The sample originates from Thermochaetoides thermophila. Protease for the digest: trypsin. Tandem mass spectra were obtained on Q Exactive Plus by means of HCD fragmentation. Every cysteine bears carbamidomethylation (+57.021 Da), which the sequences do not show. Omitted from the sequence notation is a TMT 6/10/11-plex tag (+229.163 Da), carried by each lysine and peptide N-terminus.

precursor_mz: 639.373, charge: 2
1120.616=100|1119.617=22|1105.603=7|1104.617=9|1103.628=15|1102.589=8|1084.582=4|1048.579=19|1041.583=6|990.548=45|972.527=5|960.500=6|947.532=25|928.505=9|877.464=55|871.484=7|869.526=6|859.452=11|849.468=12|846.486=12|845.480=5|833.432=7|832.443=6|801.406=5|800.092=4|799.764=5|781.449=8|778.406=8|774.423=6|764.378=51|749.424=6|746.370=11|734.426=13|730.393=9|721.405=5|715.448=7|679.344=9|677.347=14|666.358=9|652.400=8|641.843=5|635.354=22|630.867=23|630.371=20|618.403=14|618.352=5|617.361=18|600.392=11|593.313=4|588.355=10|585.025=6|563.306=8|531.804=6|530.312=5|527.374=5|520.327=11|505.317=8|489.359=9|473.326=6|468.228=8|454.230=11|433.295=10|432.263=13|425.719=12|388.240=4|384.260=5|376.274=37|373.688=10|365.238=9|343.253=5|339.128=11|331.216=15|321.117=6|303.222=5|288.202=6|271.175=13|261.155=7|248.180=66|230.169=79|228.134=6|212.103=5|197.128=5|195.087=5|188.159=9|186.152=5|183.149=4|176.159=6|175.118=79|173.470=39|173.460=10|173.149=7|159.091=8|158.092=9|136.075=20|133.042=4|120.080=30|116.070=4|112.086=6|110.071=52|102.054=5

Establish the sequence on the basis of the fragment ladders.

A precursor at m/z 639.373 with charge 2+ means a neutral mass of 1276.731 Da.

From the C-terminus, the y series, with water plus one proton (19.018) as its origin:
y1 175.118: +156.100 = R
y2 288.202: +113.084 = L/I
y? 715.448: +427.246 = unidentified residues
y? 846.486: +131.038 = M
y? 947.532: +101.046 = T
Difference between MH+ and the last y ion: 330.21 = T with the terminal +229.16

The b-ion series, read from the N-terminus, with a start of 1.007 (one proton):
b1 331.216: +330.209 = T with the terminal +229.16
b2 432.263: +101.047 = T
b3 563.306: +131.043 = M
b4 677.347: +114.041 = N
b5 764.378: +87.031 = S
b6 877.464: +113.086 = L/I
b7 990.548: +113.084 = L/I
b8 1103.628: +113.080 = L/I
From the last b ion up to MH+ less water: 156.10 = R

Match: TTMNSILLR, calculated mass 1276.738 Da. The ladders do not distinguish L from I.

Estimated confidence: 0.99
Assigned peaks: y1 175.118, y2 288.202, y6 715.448, y7 846.486, y8 947.532, b1 331.216, b2 432.263, b3 563.306, b4 677.347, b5 764.378, b6 877.464, b7 990.548, b8 1103.628, y1-17 158.092, y2-17 271.175, y3-17 384.260, b5-18 746.370, b6-18 859.452, b7-18 972.527, a1 303.222, a6 849.468, precursor-18^2 630.371, precursor-17^2 630.867, imm(R-17) 112.086, cleaved tag 230.169